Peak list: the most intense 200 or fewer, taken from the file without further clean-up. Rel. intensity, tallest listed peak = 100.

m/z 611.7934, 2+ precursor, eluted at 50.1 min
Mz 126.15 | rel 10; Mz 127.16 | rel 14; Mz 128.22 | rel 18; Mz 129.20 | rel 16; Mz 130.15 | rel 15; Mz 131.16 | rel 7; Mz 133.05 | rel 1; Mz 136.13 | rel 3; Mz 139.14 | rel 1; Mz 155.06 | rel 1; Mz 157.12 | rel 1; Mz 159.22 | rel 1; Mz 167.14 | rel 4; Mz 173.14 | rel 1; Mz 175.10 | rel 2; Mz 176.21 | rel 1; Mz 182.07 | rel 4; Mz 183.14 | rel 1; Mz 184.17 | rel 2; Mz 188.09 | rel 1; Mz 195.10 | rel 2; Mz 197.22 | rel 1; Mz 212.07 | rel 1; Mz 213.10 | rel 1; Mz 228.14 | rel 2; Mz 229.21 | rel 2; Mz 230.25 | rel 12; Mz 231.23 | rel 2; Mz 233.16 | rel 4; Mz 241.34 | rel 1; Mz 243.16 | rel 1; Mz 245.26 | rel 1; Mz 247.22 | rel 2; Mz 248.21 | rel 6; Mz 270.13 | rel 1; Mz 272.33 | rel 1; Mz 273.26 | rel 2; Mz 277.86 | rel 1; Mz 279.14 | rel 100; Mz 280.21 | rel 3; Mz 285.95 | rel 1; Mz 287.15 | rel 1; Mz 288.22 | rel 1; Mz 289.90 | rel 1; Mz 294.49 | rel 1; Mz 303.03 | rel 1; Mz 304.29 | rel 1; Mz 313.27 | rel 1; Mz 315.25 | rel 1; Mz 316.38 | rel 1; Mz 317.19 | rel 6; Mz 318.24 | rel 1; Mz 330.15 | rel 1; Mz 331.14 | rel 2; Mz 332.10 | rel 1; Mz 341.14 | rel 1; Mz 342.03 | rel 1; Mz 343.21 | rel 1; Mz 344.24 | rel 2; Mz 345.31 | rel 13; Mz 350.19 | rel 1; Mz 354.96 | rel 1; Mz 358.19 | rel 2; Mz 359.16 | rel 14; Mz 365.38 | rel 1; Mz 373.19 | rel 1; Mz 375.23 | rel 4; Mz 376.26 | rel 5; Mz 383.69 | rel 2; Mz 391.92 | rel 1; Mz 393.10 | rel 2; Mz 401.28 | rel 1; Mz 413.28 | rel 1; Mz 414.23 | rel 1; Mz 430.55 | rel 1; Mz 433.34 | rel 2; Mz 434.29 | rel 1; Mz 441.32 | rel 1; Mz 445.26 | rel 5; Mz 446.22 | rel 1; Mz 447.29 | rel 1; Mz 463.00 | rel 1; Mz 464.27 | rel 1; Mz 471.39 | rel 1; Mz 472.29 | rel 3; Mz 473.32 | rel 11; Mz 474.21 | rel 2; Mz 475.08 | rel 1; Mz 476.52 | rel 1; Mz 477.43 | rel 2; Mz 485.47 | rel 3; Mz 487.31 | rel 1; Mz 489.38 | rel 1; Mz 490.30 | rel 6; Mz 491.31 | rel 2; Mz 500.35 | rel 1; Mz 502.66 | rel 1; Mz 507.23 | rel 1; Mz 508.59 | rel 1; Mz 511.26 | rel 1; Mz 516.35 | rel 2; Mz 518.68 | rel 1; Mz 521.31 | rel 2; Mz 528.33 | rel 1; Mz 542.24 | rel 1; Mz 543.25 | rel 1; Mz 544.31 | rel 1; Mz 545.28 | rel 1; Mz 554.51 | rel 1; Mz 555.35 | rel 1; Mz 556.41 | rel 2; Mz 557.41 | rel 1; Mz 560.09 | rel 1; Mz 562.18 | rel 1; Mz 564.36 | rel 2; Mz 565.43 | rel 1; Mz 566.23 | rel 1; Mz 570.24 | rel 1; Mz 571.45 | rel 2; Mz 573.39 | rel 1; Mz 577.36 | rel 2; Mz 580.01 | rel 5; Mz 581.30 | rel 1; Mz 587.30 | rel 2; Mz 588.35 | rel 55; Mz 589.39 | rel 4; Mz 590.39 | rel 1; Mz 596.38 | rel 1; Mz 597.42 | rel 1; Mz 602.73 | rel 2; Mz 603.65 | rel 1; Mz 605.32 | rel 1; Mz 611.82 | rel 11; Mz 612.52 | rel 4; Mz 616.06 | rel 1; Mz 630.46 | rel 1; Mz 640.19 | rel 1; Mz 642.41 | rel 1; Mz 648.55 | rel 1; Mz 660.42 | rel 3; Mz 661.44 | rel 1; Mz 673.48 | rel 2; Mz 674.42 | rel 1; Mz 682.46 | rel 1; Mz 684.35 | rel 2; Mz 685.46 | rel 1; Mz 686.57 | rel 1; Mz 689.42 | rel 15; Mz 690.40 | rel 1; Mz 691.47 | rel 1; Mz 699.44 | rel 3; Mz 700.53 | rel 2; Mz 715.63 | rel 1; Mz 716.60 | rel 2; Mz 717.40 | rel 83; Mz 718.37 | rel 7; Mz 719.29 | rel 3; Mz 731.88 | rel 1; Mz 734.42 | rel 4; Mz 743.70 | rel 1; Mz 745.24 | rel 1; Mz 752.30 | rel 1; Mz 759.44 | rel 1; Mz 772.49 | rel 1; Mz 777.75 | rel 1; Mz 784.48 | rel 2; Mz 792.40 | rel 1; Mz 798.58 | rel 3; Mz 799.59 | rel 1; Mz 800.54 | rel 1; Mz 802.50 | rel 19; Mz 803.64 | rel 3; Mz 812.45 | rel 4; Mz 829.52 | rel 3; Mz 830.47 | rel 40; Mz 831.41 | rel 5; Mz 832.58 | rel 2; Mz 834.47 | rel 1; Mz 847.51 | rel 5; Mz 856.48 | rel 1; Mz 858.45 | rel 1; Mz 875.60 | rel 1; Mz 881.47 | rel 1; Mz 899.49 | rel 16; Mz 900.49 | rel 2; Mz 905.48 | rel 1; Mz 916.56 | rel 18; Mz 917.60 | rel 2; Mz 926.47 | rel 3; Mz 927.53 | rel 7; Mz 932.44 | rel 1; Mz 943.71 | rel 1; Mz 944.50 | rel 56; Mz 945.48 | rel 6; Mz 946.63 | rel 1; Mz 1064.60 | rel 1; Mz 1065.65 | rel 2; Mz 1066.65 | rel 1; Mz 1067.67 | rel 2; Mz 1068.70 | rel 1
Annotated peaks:
| m/z | ion |
|---|---|
| 182.07 | y1 +Y |
| 279.14 | y2 +P |
| 393.10 | y3 +N |
| 345.31 | b1 +(tmt)-D |
| 473.32 | b2 +Q |
| 588.35 | b3 +D |
| 717.40 | b4 +E |
| 830.47 | b5 +L |
| 944.50 | b6 +N |
| 375.23 | y3-H2O |
| 376.26 | y3-NH3 |
| 571.45 | b3-NH3 |
| 699.44 | b4-H2O |
| 812.45 | b5-H2O |
| 926.47 | b6-H2O |
| 927.53 | b6-NH3 |
| 317.19 | a1 |
| 445.26 | a2 |
| 689.42 | a4 |
| 802.50 | a5 |
| 916.56 | a6 |
| 136.13 | imm. Y |
| 474.21 | b2 M+1 |
| 589.39 | b3 M+1 |
| 718.37 | b4 M+1 |
| 831.41 | b5 M+1 |
| 945.48 | b6 M+1 |
Interpretation: (tmt)-DQDELNPY
Assignment confidence: high, 99%
Modified residues: a TMT 6/10/11-plex tag on the N-terminus
Formula: C50[13C]4H80N11[15N]O20
Theoretical neutral mass: 1221.5716 Da
Share of listed intensity explained: 56%
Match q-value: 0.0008
Source protein: Mitochondrial import inner membrane translocase subunit TIM44 (TIMM44, O43615)
Protein positions: 428-435
Species: Homo sapiens
Neutral mass: 1221.572 Da
Order not shown by the fragments: none

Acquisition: Sample species: Homo sapiens. Protease: trypsin. Recorded with HCD fragmentation (instrument: Orbitrap Fusion). Fragment masses are of low resolution, good to about 0.5 m/z.